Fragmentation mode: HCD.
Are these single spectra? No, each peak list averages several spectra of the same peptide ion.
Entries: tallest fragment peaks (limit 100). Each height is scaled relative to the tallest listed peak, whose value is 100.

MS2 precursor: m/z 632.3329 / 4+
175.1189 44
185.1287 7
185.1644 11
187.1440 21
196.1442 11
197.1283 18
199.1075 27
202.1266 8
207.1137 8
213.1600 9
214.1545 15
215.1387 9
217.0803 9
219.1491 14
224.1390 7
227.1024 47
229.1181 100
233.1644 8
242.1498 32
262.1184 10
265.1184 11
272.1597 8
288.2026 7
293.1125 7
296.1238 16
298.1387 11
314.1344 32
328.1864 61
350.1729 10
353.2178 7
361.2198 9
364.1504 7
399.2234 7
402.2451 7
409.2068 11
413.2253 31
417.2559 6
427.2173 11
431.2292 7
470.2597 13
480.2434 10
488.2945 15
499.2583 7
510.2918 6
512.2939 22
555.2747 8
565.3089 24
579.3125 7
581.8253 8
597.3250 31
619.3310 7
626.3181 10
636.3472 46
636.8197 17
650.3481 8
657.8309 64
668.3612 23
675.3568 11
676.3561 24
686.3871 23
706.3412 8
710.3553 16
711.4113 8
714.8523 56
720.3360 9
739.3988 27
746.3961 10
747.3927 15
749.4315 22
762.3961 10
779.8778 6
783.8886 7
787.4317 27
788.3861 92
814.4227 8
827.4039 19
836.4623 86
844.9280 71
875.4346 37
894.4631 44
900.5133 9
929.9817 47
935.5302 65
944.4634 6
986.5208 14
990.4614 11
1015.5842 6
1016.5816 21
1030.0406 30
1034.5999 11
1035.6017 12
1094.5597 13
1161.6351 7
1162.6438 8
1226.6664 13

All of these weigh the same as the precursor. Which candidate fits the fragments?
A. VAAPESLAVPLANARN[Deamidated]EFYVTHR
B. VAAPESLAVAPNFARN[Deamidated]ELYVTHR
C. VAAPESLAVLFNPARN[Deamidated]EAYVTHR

VAAPESLAVLFNPARN[Deamidated]EAYVTHR, choice C. The counts of b and y ions that match are 17 for A, 16 for B and 22 for C.

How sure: 99%
Ions assigned: 175.1189: y1, 207.1137: y3 2+, 214.1545: a3, 224.1390: b3-H2O, 242.1498: b3, 272.1597: internal SLA, 296.1238: internal PES-H2O, 298.1387: internal APE, 314.1344: internal PES, 364.1504: internal EAY, 413.2253: y3, 427.2173: internal PESL, 512.2939: y4, 555.2747: b6, 597.3250: internal PESLAV, 650.3481: b7-H2O, 657.8309: y11 2+, 668.3612: b7, 675.3568: y5, 706.3412: y12-NH3 2+, 711.4113: a8, 714.8523: y12 2+, 739.3988: b8, 746.3961: y6, 762.3961: y20 3+, 779.8778: y13-NH3 2+, 788.3861: y13 2+, 844.9280: y14 2+, 875.4346: y7, 894.4631: y15 2+, 929.9817: y16 2+, 986.5208: y17 2+, 990.4614: y8, 1030.0406: y18 2+, 1094.5597: y19 2+